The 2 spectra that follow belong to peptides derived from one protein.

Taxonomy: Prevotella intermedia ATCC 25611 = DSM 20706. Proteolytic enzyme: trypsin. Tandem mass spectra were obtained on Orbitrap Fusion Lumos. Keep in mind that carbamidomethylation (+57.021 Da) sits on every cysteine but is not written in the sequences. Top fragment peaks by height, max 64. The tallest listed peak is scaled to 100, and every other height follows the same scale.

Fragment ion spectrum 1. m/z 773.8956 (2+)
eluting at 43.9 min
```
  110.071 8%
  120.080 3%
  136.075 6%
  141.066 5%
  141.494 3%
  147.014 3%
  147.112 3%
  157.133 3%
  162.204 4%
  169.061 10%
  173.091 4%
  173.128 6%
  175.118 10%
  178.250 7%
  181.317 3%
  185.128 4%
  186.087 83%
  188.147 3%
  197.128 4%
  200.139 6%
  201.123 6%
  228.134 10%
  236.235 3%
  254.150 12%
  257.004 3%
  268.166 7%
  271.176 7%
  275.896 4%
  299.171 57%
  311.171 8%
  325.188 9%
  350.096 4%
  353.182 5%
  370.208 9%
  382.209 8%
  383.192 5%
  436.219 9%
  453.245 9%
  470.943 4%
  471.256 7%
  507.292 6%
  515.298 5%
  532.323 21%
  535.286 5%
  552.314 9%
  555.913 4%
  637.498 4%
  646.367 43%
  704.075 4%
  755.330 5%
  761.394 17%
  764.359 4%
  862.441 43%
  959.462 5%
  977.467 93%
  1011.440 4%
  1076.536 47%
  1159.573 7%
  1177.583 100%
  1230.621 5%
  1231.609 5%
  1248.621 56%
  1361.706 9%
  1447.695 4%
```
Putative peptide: ANLATVDTDNPLFR
Confidence in the match: 0.99
Other possibilities: none found
Marked peaks: Imm-F 120.080 | int. LA-CO 157.133 | b2-NH3 169.061 | int. AT 173.091 | int. TV-CO 173.128 | y1 175.118 | int. LA 185.128 | b2 186.087 | int. NL-CO 200.139 | int. TV 201.123 | int. NL 228.134 | a3 271.176 | b3 299.171 | int. NPL 325.188 | b4-NH3 353.182 | b4 370.208 | b5-H2O 453.245 | b5 471.256 | y4-NH3 515.298 | y4 532.323 | b6-H2O 552.314 | y5 646.367 | y6 761.394 | y7 862.441 | y8-H2O 959.462 | y8 977.467 | y9 1076.536 | y10-H2O 1159.573 | y10 1177.583 | y11-H2O 1230.621 | y11 1248.621 | y12 1361.706

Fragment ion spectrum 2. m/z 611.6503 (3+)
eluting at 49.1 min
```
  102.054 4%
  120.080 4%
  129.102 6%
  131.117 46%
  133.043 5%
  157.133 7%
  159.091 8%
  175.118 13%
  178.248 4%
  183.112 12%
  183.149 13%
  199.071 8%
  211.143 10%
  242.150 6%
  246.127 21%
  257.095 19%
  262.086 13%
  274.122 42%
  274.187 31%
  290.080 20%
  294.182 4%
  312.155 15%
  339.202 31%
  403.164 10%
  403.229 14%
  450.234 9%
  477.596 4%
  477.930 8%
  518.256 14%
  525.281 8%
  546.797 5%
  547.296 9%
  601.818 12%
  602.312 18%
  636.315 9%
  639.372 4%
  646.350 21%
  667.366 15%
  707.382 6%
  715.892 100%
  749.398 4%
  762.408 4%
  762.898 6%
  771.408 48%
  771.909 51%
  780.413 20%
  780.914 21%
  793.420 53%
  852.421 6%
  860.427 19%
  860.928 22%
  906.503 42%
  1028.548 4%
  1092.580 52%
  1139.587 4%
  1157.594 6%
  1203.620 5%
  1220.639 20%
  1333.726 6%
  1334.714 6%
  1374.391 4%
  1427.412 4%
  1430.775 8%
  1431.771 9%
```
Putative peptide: LCEPLQWLFKDEVR
Confidence in the match: 0.99
Other possibilities: none found
Marked peaks: Imm-E 102.054 | Imm-F 120.080 | Imm-C(cam) 133.043 | Imm-W 159.091 | y1 175.118 | int. PL-CO 183.149 | int. PL 211.143 | int. LQ 242.150 | a2 246.127 | int. CE-CO 262.086 | b2 274.122 | y2 274.187 | int. CE 290.080 | int. PLQ 339.202 | b3 403.164 | y3 403.229 | y11^3+ 477.596 | y4 518.256 | int. PLQW 525.281 | y8^2+ 546.797 | y9-H2O^2+ 601.818 | y9-NH3^2+ 602.312 | y5 646.350 | y10^2+ 667.366 | y11-NH3^2+ 707.382 | y11^2+ 715.892 | y12-H2O^2+ 771.408 | y12-H2O^2+ isotope 771.909 | y12^2+ 780.413 | y12^2+ isotope 780.914 | y6 793.420 | y13^2+ 860.427 | y13^2+ isotope 860.928 | y7 906.503 | y8 1092.580 | y9-NH3 1203.620 | y9 1220.639 | y10 1333.726 | y11 1430.775 | y11 isotope 1431.771

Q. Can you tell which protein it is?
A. GMP synthase [glutamine-hydrolyzing] (guaA, A0A2D3LLC2).

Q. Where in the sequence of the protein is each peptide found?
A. ANLATVDTDNPLFR (103-116), LCEPLQWLFKDEVR (353-366).

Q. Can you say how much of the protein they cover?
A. 28 of 513 residues; coverage 5%.